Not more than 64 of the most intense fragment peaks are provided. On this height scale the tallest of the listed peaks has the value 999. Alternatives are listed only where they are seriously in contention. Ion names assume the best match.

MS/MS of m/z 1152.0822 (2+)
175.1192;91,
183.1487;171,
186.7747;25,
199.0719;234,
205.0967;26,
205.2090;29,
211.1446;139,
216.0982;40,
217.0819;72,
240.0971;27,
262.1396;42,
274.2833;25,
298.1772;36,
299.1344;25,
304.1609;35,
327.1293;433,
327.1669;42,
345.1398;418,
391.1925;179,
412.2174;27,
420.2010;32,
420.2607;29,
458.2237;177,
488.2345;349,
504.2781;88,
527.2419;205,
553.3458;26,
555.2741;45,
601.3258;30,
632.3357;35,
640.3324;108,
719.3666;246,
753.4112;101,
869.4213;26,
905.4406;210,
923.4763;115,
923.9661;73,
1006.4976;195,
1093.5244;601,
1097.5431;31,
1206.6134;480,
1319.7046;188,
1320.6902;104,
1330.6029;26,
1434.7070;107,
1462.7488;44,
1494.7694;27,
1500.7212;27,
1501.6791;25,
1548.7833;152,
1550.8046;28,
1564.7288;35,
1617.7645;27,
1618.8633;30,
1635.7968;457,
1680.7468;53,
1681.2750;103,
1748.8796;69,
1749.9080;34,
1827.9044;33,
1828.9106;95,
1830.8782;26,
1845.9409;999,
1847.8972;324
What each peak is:
y1: 175.1192
y2: 304.1609
y3: 391.1925
y4: 504.2781
y5: 632.3357
y6: 719.3666
y7: 905.4406
y8: 1006.4976
y9: 1093.5244
y10: 1206.6134
y11: 1319.7046
y12: 1434.7070
y13: 1548.7833
y14: 1635.7968
y15: 1748.8796
y16: 1845.9409
y16^2: 923.4763
b2: 217.0819
b3: 345.1398
b4: 458.2237
b5: 555.2741
b8: 869.4213
b10: 1097.5431
y14-18: 1617.7645
y16-18: 1827.9044
y16-17: 1828.9106
b2-18: 199.0719
b3-18: 327.1293
LP-28 internal: 183.1487
LP internal: 211.1446
SQ internal: 216.0982
PIS internal: 298.1772
PISN internal: 412.2174
PISND internal: 527.2419
PISNDI internal: 640.3324
Candidate: DTQLPISNDILSTWSQLSER, firm, 99%
Modifications: none | Precursor mass error: +2.5 ppm | Bond coverage: 18 of 19 | Stretches of unproven order: D1-T2

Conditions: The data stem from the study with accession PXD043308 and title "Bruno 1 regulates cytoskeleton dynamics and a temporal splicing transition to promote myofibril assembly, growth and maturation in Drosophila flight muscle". Material from Drosophila melanogaster was analysed. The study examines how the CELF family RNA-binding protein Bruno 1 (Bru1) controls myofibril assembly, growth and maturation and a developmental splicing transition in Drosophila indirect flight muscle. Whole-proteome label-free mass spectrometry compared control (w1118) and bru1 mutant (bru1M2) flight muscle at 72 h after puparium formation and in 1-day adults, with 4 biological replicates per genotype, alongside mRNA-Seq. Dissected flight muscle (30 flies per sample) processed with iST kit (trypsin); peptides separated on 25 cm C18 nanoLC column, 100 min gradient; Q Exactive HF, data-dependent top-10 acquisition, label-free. Conditions of this sample: material: flight muscle. Digestion protease: trypsin. Fragmentation by HCD; spectra measured on Q Exactive HF.